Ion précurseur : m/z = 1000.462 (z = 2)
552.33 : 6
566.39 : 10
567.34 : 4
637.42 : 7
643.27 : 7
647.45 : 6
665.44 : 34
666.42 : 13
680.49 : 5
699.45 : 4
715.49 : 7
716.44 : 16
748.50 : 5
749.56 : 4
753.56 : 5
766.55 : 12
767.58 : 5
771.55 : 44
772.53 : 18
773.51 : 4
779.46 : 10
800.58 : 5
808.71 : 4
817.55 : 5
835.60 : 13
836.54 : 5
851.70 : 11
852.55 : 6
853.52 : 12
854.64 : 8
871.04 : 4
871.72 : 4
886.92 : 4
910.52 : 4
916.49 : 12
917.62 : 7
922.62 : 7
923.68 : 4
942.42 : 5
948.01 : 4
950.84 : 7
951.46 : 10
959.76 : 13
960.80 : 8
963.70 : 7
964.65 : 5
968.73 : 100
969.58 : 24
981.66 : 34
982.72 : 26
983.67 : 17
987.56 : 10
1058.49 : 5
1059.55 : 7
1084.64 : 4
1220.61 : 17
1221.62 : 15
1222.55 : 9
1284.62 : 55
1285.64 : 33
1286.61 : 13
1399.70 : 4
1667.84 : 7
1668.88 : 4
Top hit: GVAASTNDPEAAHAM(ox)LDSAR, almost certain, 99%
PTMs: oxidation on M15; Elemental formula: C80H130N26O32S; Intensity explained: 28%; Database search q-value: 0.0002; Species: Mus musculus; Order not shown by the fragments: G1-V2, S5-N7, P9-E10, A14-D17, S18-R20
Ion assignments: 1284.62 y(12)+, 1285.64 y(12)+ iso1, 716.44 b(8)+, 1221.62 b(13)+, 916.49 y(8)+, 851.70 y(16)++, 779.46 y(7)+, 987.56 y(9)+, 1222.55 b(13)+ iso1, 922.62 y(18)++, 1667.84 b(17)+, 917.62 y(8)+ iso1, 942.42 b(10)+, 1058.49 y(10)+, 886.92 y(17)++, 699.45 b(8)-NH3+, 1668.88 b(17)+ iso1, 1084.64 b(12)+, 1399.70 y(13)+

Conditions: Material from Mus musculus was analysed. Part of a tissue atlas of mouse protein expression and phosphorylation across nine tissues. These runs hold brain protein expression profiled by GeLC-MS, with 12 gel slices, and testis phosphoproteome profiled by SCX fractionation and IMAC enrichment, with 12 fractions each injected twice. Recorded for this sample: run type: fraction series; material: brain; extract: whole proteome, in-gel tryptic digest; fraction: 2. The sample was digested using trypsin. Mass spectrometer LTQ Orbitrap, fragmentation CID. Fragments were measured at unit resolution, so match them within 0.5 m/z.